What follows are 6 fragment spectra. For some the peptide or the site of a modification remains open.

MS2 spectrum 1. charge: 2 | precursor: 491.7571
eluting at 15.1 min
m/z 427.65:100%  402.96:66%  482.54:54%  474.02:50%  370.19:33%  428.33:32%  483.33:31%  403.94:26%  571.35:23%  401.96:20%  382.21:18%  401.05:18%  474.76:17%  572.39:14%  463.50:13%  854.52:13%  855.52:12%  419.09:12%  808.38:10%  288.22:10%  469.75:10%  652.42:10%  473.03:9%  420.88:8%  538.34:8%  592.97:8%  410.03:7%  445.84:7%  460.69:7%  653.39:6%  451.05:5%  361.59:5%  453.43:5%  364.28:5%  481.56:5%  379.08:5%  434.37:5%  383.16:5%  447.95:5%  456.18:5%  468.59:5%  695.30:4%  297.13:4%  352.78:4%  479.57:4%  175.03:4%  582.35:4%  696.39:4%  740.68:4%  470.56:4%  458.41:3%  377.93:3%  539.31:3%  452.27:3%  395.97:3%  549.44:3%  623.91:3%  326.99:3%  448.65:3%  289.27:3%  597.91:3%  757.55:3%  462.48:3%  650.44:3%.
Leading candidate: GAN(+0.98)SNHIIR
Reliability: 75%
Lower-ranked matches: GANSN(+0.98)HIIR 25%
The fragments leave the site open.
Assigned peaks for the leading candidate: 175.03 y1, 288.22 y2, 370.19 y6^2, 427.65 y7^2, 463.50 y8^2, 482.54 precursor-H2O^2, 538.34 y4, 539.31 y4 13C, 582.35 b6, 652.42 y5, 695.30 b7, 808.38 b8, 854.52 y7

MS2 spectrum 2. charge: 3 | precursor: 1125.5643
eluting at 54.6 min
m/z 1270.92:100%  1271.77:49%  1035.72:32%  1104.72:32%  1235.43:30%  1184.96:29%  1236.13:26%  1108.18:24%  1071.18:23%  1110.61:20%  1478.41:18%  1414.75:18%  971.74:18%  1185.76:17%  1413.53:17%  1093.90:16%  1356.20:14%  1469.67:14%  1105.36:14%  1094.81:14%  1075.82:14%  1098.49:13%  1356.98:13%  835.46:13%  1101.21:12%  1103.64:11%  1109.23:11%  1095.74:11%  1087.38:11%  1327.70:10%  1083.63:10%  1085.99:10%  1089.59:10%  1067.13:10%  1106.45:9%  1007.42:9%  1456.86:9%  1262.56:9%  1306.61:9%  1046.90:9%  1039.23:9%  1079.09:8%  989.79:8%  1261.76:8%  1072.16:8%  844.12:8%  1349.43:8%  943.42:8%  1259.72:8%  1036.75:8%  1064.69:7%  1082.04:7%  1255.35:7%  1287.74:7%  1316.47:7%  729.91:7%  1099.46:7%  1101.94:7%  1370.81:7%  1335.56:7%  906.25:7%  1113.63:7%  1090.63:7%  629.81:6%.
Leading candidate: SAYVEDGIATVQAGAGVVLDSVPQAE(+14.02)ADETRNK
Reliability: 10%
Lower-ranked matches: SAYVEDGIATVQAGAGVVLDSVPQAEADE(+14.02)TRNK 10%; SAYVEDGIATVQAGAGVVLDSVPQAEAD(+14.02)ETRNK 5%; SAYVEDGIATVQAGAGVVLD(+14.02)SVPQAEADETRNK 5%
The fragments leave the site open.
Assigned peaks for the leading candidate: 729.91 y13^2, 835.46 b8, 844.12 y15^2, 906.25 b9, 971.74 y18^2, 1007.42 b10, 1035.72 y20^2, 1071.18 y21^2, 1184.96 y23^2, 1235.43 y24^2, 1270.92 y25^2, 1287.74 b13-H2O, 1413.53 y28^2

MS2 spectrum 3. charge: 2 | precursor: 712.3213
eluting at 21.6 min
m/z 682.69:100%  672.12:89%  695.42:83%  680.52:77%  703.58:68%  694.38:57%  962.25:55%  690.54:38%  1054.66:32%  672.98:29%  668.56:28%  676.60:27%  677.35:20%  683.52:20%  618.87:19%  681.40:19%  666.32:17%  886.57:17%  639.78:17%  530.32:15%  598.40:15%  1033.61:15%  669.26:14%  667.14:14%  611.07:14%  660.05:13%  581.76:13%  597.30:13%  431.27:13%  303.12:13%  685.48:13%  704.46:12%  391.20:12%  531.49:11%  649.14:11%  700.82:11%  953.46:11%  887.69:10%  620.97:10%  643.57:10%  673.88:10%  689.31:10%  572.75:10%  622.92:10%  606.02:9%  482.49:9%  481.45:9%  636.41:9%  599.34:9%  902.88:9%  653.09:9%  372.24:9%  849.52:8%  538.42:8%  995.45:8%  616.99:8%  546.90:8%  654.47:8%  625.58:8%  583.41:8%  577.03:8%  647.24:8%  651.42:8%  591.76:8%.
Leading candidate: C(+71.04)SEFGDAIVKHM(+15.99)
Reliability: 40%
Assigned peaks: 303.12 y2, 391.20 b3, 431.27 y3, 530.32 y4, 538.42 b4, 625.58 y11^2 or y5-H2O, 643.57 y5, 703.58 precursor-H2O^2, 886.57 y8, 887.69 y8 13C, 1033.61 y9

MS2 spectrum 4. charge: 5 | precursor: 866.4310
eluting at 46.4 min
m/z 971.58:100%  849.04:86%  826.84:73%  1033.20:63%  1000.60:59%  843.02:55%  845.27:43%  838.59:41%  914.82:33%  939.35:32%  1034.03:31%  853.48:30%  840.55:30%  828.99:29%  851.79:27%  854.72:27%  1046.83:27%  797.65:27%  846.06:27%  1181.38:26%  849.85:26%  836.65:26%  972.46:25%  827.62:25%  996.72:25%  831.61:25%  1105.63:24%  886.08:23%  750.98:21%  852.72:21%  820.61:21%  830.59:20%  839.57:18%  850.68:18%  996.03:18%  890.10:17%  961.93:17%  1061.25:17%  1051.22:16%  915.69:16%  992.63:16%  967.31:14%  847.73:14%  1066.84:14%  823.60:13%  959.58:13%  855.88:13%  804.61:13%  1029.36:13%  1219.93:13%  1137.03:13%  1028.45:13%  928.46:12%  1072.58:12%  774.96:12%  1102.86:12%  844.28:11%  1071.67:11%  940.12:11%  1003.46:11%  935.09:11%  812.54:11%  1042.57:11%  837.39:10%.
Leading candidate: unidentified

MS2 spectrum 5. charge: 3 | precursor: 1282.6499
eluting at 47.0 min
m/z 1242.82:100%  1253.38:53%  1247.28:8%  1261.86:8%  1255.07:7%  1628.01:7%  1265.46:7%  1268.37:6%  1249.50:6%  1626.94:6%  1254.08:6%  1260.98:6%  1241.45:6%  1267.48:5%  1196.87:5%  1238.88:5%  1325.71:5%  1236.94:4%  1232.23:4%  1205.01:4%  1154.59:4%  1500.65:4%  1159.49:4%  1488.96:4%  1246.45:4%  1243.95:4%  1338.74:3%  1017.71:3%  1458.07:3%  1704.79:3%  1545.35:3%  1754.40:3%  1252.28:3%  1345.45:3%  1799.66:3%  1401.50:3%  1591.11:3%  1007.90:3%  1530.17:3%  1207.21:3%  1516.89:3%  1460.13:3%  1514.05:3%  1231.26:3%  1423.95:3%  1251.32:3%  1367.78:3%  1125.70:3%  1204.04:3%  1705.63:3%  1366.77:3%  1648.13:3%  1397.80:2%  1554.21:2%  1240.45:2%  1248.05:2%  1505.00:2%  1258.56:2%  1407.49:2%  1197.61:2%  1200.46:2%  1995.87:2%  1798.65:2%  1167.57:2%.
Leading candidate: VM(+15.99)VTSHLGRPTEGEYN(+0.98)EEFSLLPVVNYLKEHLK
Reliability: 30%
Lower-ranked matches: VM(+15.99)VTSHLGRPTEGEYNEEFSLLPVVN(+0.98)YLKEHLK 10%; GSHVRAYSINDDGQTININVWIANKQEGVQINYK at M+1 10%
Assigned peaks for the leading candidate: 1197.61 b21^2, 1242.82 y10, 1243.95 y10 13C, 1261.86 y21^2

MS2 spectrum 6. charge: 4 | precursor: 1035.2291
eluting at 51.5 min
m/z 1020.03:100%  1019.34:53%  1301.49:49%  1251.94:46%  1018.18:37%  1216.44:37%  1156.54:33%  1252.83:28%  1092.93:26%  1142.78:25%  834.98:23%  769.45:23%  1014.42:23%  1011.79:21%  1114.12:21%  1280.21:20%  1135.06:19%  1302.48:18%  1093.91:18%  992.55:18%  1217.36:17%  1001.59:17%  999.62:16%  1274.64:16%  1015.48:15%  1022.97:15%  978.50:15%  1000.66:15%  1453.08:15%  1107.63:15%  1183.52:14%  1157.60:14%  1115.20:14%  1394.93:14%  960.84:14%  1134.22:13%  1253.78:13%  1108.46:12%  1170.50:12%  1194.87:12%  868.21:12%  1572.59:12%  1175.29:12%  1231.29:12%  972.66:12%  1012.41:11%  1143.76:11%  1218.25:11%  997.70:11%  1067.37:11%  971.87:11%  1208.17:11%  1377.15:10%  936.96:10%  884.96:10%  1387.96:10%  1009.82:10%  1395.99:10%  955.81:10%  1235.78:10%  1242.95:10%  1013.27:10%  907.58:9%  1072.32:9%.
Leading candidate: DAQNLDELMGEKTDSFLFHYNFPPYSVGETGM(+15.99)VGSPK at M+1
Reliability: 30%
Assigned peaks: 978.50 y10, 1012.41 b9-H2O, 1019.34 b18-H2O^2 or b18-NH3^2, 1216.44 b11, 1217.36 b11 13C

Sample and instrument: Peptides were produced with trypsin as the protease. Precursors were fragmented using CID; instrument: LTQ Orbitrap Elite. Fragments were measured at unit resolution, so match them within 0.5 m/z.